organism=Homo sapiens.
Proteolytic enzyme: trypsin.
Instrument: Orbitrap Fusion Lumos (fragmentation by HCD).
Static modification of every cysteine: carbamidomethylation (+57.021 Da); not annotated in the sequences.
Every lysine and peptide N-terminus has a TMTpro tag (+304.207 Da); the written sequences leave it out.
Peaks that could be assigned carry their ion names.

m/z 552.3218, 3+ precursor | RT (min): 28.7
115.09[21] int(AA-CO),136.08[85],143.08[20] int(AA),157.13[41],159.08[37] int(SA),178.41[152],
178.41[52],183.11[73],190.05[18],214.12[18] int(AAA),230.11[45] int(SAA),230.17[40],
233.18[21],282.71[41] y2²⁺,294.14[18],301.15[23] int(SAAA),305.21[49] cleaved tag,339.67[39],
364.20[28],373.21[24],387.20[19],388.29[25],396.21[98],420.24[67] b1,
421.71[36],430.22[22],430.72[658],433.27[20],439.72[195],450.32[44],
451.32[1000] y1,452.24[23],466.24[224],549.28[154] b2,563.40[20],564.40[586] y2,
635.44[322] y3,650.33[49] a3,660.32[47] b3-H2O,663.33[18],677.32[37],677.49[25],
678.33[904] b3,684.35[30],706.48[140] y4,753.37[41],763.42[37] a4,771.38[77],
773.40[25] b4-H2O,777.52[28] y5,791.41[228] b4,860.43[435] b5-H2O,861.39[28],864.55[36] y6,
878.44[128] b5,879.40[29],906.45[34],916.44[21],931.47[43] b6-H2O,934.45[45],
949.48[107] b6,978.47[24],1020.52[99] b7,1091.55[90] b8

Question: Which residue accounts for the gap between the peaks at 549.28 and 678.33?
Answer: Difference 129.05, in line with glutamate (E) (residue mass 129.04).

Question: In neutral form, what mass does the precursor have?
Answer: It comes to 1653.944 Da, via (m/z − 1.00728) × 3.

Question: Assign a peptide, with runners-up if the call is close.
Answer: DEEISAAAIK
Assignment confidence: 0.99

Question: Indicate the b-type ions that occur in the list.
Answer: b1, b2, b3, b4, b5, b6, b7 and b8.

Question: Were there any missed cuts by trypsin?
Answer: No missed cleavages.

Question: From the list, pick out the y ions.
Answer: y1, y2, y3, y4, y5 and y6.

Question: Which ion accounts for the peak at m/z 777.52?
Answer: The ion at m/z 777.52 is y5, corresponding to the last 5 residues (AAAIK), charge 1+.